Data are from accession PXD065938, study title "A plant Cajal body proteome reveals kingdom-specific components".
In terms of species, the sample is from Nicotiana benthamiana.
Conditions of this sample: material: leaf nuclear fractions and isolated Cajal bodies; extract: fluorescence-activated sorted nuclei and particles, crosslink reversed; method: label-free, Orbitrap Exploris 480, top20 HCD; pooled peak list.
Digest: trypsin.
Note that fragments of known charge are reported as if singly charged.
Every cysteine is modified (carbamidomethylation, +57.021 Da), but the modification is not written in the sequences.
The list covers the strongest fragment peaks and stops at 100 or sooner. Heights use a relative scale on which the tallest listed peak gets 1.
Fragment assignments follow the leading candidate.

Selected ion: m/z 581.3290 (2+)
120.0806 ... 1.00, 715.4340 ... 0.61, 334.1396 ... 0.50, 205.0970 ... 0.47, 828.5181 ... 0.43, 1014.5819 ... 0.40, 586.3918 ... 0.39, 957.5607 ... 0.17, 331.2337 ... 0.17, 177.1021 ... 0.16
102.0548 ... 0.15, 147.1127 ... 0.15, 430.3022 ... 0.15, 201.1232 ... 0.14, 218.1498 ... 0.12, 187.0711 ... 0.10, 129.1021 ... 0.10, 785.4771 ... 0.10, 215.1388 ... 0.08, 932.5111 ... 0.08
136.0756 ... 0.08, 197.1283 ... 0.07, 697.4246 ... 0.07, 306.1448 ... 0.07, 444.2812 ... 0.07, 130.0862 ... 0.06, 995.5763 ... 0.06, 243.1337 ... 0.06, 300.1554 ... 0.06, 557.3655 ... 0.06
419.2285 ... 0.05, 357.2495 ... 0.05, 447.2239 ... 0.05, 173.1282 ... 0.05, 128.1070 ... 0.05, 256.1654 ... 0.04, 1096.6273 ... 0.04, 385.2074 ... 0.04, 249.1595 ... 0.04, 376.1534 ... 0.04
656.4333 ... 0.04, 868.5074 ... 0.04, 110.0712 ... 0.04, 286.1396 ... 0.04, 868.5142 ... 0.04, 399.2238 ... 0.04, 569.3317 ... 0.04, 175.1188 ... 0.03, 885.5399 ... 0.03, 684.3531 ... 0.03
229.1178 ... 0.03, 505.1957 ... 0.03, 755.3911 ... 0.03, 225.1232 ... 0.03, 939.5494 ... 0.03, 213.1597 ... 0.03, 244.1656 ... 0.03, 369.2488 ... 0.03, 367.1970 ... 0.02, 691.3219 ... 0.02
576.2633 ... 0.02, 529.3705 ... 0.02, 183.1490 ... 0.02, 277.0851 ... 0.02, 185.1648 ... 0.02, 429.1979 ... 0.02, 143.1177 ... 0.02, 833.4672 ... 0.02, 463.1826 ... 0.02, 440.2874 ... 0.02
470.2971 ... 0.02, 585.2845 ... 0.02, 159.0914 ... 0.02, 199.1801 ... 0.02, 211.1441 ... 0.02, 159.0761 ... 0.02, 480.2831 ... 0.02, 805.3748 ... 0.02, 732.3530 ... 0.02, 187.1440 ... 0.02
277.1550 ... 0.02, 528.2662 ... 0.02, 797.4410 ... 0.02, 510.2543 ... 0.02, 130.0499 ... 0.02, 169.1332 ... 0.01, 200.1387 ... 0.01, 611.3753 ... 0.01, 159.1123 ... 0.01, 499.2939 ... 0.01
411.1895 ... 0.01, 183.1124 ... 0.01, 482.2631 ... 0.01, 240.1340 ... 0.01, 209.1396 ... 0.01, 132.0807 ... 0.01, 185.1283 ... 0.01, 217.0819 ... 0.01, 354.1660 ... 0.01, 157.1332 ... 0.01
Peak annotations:
y1	147.1127
y5	586.3918
y6	715.4340
y7	828.5181
y8	885.5399
b3	334.1396
b4	447.2239
b5	576.2633
y1-H2O	129.1021
y1-NH3	130.0862
y6-H2O	697.4246
y8-NH3	868.5142
a1	102.0548
a3	306.1448
a4	419.2285
internal FG-CO	177.1021
internal VI-CO	185.1648
internal FG	205.0970
internal VI	213.1597
internal IE-CO	215.1388
internal IE-H2O	225.1232
internal IE	243.1337
internal GIE	300.1554
internal QVVI	440.2874
F immonium	120.0806
Best hit: EFGIEQVVIK
Estimated confidence: very likely
Mods: none
Mass error: -0.6 ppm
Share of listed intensity explained: 59%
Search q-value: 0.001
Observed mass: 1160.643 Da